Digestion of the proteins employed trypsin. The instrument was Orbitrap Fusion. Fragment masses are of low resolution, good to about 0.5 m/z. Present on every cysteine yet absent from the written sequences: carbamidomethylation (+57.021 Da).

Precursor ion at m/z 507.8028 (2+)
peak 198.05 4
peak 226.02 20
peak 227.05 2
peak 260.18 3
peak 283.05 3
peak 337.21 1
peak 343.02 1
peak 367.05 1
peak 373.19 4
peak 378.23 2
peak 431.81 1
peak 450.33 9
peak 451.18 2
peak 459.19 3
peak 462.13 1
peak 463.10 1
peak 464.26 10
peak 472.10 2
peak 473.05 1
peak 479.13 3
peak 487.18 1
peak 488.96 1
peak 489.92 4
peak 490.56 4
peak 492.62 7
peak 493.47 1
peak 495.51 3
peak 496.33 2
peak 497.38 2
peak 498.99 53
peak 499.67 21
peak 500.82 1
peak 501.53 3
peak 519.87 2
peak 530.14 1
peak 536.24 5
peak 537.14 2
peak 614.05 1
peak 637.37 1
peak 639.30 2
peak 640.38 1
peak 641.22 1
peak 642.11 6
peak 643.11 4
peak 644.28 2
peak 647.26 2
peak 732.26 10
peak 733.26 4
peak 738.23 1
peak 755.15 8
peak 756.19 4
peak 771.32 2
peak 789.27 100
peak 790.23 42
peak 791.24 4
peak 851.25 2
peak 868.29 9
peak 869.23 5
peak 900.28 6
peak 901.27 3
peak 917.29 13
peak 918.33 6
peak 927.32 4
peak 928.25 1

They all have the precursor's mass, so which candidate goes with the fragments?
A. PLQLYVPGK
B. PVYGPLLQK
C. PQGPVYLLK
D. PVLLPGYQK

Option C.

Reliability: 0.99
Ion assignments: a2 198.05 | b2 226.02 | y2 260.18 | b3 283.05 | y3 373.19 | y8++ 459.19 | b5 479.13 | precursor-H2O++ 498.99 | precursor-NH3++ 499.67 | y4 536.24 | y4 isotope 537.14 | b6 642.11 | y6 732.26 | y6 isotope 733.26 | b7 755.15 | b7 isotope 756.19 | y7 789.27 | y7 isotope 790.23 | b8 868.29 | b8 isotope 869.23 | y8-NH3 900.28 | y8-NH3 isotope 901.27 | y8 917.29 | y8 isotope 918.33